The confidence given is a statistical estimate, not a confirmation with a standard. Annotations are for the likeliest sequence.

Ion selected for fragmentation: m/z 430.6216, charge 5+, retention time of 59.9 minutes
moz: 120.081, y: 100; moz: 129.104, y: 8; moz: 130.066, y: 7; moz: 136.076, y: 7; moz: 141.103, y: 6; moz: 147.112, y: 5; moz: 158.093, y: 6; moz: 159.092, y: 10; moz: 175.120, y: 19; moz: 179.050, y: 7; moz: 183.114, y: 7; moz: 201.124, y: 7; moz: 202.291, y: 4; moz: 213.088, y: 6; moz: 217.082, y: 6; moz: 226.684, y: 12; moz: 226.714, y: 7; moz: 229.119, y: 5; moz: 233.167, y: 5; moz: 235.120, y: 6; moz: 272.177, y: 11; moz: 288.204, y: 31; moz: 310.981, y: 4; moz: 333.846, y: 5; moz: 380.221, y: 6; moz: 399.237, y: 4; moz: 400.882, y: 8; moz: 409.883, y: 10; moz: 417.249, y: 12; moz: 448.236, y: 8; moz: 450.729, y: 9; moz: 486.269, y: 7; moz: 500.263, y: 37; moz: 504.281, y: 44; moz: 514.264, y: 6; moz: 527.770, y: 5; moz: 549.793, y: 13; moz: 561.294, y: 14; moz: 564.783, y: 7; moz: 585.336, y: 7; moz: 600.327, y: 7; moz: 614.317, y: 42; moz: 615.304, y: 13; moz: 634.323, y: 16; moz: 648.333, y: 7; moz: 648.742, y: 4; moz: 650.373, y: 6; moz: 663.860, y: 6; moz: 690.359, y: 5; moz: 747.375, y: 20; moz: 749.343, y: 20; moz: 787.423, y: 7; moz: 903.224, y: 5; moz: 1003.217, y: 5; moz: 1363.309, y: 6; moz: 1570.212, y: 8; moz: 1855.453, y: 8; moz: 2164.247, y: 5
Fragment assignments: y1 175.120 | y2 288.204 | y3 417.249 | y4 504.281 | b6 650.373 | b7 787.423 | b9(2+) 500.263 | b9(3+) 333.846 | b10(2+) 549.793 | b11(2+) 614.317 | b11(3+) 409.883 | b12(2+) 663.860 | y1-NH3 158.093 | y3-H2O 399.237 | y4-H2O 486.269 | y5-NH3 634.323 | y6-H2O 690.359 | a2 129.104 | int(SI-H2O) 183.114 | int(SI) 201.124 | int(PD) 213.088 | int(SE) 217.082 | int(VE) 229.119 | int(HP) 235.120 | immonium F 120.081
Suggested sequence: VGHSIRHPDVEVDGFSELR
Reliability: high, 99%
Mods: none
Chemical formula: C93H145N29O30
Share of listed intensity explained: 61%
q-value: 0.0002
Source protein: Poly [ADP-ribose] polymerase 1 (PARP1, P09874)
Protein positions: 60-78
Organism: Homo sapiens

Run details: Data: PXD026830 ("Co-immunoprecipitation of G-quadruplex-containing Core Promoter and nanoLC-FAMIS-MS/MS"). The biological source of the sample is Homo sapiens. Cleaved with trypsin. Acquisition details: instrument Orbitrap Exploris 480, fragmentation HCD.